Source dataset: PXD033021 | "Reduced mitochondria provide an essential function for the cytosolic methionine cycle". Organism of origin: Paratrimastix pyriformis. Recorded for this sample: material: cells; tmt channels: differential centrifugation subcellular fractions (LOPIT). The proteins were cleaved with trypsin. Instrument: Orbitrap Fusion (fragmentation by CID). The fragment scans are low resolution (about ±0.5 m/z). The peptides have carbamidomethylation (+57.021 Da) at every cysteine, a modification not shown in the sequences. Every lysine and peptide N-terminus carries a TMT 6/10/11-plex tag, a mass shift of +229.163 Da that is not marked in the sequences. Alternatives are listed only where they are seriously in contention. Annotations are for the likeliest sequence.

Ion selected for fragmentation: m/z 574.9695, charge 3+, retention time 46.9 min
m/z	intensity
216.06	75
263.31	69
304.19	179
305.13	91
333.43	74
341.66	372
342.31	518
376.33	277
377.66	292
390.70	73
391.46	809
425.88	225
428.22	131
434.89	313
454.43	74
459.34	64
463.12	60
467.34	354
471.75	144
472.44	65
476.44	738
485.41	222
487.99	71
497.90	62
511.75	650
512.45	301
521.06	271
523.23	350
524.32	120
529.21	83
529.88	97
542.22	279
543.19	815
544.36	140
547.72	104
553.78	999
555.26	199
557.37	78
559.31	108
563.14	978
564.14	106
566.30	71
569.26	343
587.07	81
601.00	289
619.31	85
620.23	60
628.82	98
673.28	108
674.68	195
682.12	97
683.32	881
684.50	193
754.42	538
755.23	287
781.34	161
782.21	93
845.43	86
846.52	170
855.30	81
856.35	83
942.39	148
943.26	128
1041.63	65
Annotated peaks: y1 +K 376.33, y2 +M[+15.9949] 523.23, y3 +C 683.32, y4 +A 754.42, y5 +T 855.30, y5++ 428.22, y6 +S 942.39, y6++ 471.75, y7 +V 1041.63, b4++ 341.66, b5 +V 781.34, b5++ 391.46, b6++ +S 434.89, b7++ +T 485.41, b8++ +A 521.06, b9++ +C 601.00, b10++ +M[+15.9949] 674.68, b6-H2O++ 425.88, b7-H2O++ 476.44, precursor-H2O+++ 569.26, y2 isotope 524.32, y3 isotope 684.50, y4 isotope 755.23, b5 isotope 782.21
Proposed peptides:
- VSHEVSTACM[+15.9949]K (confidence 0.99)
Modifications: oxidation on M10
Chemical formula: C66[13C]8H125N17[15N]2O23S2
Matched intensity: 47%
Order taken from the database: V1-E4